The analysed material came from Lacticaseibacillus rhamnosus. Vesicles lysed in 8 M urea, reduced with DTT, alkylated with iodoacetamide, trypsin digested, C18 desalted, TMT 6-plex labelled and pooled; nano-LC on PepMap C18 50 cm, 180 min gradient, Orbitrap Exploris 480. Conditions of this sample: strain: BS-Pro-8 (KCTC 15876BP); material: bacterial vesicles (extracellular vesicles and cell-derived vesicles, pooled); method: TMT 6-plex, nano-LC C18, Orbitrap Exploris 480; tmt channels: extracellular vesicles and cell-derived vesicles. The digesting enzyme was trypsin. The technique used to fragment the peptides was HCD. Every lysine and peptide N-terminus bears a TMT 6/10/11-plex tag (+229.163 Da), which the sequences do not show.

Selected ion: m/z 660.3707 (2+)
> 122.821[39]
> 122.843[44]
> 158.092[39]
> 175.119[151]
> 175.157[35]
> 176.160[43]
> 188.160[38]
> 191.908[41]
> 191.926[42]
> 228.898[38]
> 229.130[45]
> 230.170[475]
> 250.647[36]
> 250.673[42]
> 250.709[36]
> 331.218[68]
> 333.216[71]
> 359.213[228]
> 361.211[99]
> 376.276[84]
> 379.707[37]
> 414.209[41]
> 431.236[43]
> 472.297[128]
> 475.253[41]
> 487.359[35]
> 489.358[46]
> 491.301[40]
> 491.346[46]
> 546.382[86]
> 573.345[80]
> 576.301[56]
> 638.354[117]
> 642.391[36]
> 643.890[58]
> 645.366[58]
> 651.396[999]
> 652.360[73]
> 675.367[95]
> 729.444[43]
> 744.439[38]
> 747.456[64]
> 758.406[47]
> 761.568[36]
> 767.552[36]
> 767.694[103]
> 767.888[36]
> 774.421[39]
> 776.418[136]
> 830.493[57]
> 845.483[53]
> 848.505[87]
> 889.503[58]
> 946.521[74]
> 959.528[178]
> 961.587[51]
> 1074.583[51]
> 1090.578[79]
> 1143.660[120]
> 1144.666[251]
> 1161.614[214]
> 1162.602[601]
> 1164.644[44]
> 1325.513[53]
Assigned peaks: 158.09 (y1-NH3) | 175.12 (y1) | 229.13 (y2-NH3) | 230.17 (intact tag) | 333.22 (a1) | 361.21 (b1) | 414.21 (y4-NH3) | 431.24 (y4) | 475.25 (b2) | 576.30 (b3) | 645.37 (y6) | 675.37 (b4) | 744.44 (y7) | 758.41 (b5-H2O) | 776.42 (b5) | 845.48 (y8) | 889.50 (b6) | 946.52 (b7) | 959.53 (y9) | 1074.58 (b8)
Candidate peptides:
  MNTVTLGQAR - confident
Calculated monoisotopic mass: 1318.7230 Da
Error: +2.9 ppm
Explained intensity: 29%
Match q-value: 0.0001
Precursor neutral mass: 1318.727 Da
Order not fixed by the main ion series: none